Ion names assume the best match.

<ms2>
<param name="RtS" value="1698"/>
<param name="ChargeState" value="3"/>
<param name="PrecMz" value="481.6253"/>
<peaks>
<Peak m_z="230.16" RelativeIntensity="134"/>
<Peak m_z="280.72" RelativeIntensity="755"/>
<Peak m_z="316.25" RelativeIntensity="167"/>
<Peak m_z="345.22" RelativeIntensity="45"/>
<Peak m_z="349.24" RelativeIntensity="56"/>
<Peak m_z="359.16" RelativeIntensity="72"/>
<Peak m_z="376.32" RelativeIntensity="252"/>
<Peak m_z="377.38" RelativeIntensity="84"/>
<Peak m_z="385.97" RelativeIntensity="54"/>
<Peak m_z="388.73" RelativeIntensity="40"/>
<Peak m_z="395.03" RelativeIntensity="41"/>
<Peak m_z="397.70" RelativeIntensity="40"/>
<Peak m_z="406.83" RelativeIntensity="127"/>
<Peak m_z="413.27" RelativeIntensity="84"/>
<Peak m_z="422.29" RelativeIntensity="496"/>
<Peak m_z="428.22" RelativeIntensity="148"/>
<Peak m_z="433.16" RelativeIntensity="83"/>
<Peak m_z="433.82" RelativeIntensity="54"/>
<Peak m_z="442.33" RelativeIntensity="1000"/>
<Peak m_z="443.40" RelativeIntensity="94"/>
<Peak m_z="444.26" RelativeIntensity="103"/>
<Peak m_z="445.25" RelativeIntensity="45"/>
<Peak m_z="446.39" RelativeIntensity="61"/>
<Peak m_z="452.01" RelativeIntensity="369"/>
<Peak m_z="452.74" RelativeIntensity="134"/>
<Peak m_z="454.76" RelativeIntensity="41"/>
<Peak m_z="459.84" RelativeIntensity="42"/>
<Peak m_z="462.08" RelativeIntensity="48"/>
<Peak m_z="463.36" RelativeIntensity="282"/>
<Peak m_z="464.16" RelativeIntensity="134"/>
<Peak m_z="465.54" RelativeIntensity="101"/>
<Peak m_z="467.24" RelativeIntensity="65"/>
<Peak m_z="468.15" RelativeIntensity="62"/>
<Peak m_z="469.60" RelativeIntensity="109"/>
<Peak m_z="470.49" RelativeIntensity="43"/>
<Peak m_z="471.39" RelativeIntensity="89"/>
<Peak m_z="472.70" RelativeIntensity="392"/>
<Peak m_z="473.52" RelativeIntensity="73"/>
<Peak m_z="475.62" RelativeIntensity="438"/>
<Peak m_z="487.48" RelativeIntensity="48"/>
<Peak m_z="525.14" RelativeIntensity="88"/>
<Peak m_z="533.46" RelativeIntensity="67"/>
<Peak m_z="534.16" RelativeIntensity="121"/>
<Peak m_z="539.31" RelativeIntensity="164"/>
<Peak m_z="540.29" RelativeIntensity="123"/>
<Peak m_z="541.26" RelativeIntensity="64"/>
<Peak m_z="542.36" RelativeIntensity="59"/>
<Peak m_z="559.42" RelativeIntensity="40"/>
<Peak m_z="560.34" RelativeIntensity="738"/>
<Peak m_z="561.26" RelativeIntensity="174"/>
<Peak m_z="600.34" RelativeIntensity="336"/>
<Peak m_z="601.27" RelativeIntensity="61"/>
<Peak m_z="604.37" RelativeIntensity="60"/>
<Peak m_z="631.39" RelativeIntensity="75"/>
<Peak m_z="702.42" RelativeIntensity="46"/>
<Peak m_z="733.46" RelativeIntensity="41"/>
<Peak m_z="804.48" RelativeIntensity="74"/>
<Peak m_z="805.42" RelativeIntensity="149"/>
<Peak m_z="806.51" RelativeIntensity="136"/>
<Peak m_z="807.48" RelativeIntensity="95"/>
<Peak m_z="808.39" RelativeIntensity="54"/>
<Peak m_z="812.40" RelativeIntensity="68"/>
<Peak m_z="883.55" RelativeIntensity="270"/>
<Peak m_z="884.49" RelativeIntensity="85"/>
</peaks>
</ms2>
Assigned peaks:
280.72,y3^2+
316.25,y4^2+
349.24,b4^2+
376.32,y1
377.38,y1 13C
406.83,b5^2+
413.27,y6-H2O^2+
422.29,y6^2+
442.33,b6^2+
444.26,y8^3+
463.36,y2
471.39,b2
475.62,precursor-H2O^3+
560.34,y3
561.26,y3 13C
600.34,b3
601.27,b3 13C
631.39,y4
883.55,b6
884.49,b6 13C
Proposed peptide: LK[+229.1629]EPDAPSK[+229.1629]
Conf.: firm
Modified residues: a TMT 6/10/11-plex tag on K2 and a TMT 6/10/11-plex tag on K9 | Formula: C59[13C]8H113N13[15N]2O19 | Monoisotopic mass: 1441.8546 Da | Explained intensity: 59% | Bond coverage: 8 of 8 | Source protein: Chromobox protein homolog 2 (CBX2, Q14781) | Location: 95-103 | Species: Homo sapiens | Order not shown by the fragments: none

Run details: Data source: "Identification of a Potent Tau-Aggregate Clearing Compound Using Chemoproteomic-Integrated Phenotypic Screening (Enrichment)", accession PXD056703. Species of origin: Homo sapiens. Sample details: strain: SH-SY5Y; material: cell lysate; extract: streptavidin enrichment of probe-labelled proteins. The enzyme used for digestion was trypsin. MS instrument: Orbitrap Fusion Lumos | fragmentation: CID. Fragment tolerance: 0.5 m/z.